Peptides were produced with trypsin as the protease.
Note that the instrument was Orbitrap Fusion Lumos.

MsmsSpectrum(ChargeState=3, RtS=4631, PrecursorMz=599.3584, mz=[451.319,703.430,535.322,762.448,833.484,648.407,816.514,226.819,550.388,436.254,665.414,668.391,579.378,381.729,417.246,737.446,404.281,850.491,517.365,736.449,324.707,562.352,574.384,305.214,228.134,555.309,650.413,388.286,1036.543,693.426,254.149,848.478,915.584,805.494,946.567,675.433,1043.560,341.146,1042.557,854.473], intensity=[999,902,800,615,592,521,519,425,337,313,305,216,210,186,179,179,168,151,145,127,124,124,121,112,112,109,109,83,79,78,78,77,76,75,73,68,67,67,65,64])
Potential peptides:
- (+304.21)-MVINALNAN(+0.98)VK(+304.21) 99%
Modifications: a TMTpro tag on the N-terminus, deamidation on N9 and a TMTpro tag on K11
Calculated mass: 1795.0523 Da
Bonds covered: 10 of 10
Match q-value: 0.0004
Measured neutral mass: 1795.053 Da
Stretches of unproven order: none
Matched peaks: {"228.134": "int. IN", "305.214": "cleaved tag", "436.254": "b1", "451.319": "y1", "535.322": "b2", "550.388": "y2", "648.407": "b3", "665.414": "y3", "736.449": "y4", "762.448": "b4", "805.494": "a5", "833.484": "b5", "850.491": "y5", "946.567": "b6"}